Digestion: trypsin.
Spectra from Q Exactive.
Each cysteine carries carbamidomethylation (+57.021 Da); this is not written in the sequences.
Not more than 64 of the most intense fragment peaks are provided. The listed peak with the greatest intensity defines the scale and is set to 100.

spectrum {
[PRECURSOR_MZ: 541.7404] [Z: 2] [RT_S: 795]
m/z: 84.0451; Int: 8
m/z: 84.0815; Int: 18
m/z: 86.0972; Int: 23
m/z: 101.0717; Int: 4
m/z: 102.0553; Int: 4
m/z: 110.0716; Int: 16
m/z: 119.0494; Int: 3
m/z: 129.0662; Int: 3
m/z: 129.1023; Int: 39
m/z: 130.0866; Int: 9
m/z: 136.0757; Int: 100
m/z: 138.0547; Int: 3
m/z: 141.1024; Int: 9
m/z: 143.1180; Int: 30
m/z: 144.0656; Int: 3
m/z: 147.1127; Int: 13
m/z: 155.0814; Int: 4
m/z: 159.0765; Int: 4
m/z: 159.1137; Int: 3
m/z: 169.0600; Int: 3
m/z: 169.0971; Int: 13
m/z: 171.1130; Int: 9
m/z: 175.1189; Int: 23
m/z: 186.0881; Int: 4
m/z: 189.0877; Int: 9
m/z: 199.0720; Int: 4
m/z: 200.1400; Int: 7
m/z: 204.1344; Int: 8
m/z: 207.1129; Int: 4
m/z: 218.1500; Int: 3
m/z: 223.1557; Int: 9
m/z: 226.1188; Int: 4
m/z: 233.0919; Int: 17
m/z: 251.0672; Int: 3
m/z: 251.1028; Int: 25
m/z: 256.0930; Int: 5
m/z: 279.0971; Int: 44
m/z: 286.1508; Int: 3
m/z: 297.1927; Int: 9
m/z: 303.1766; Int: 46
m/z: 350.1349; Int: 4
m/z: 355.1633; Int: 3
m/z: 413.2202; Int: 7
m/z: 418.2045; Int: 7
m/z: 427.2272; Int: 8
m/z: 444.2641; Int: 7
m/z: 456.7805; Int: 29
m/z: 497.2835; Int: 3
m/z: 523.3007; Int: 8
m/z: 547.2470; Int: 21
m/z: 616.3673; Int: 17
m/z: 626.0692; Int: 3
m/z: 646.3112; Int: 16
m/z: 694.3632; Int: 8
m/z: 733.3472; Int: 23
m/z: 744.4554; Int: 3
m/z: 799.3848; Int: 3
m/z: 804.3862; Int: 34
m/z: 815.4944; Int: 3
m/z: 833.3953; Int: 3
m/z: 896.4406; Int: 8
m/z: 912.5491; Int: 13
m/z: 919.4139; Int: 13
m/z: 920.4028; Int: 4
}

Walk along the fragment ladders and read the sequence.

From precursor m/z 541.7404 and charge 2+, the neutral mass comes to 1081.466 Da.

Starting from water plus a proton (19.018), the y series reads from the C-terminus:
y1 175.1189: +156.1011 = R
y2 303.1766: +128.0577 = Q
y3 418.2045: +115.0279 = D
y4 547.2470: +129.0425 = E
y5 646.3112: +99.0642 = V
y6 733.3472: +87.0360 = S
y7 804.3862: +71.0390 = A
y8 919.4139: +115.0277 = D
From: last y ion; to: whole peptide (MH+); difference: 163.06 = Y

b ions in order from the N-terminus, measured from a proton (1.007):
b2 279.0971: +278.0898 = a gap that fits D + Y, or F + M, or M + M(+15.99) (order open)
b3 350.1349: +71.0378 = A

For the matched peptide, YDASVEDQR, the calculated mass is 1081.468 Da.

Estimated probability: 99%
Fragment matches: 84.0451 is imm. E-H2O; 101.0717 is imm. Q; 102.0553 is imm. E; 136.0757 is imm. Y; 159.0765 is int(AS); 175.1189 is y1+; 251.1028 is a2+; 279.0971 is b2+; 286.1508 is y2-NH3+; 303.1766 is y2+; 350.1349 is b3+; 418.2045 is y3+; 547.2470 is y4+; 646.3112 is y5+; 733.3472 is y6+; 804.3862 is y7+; 919.4139 is y8+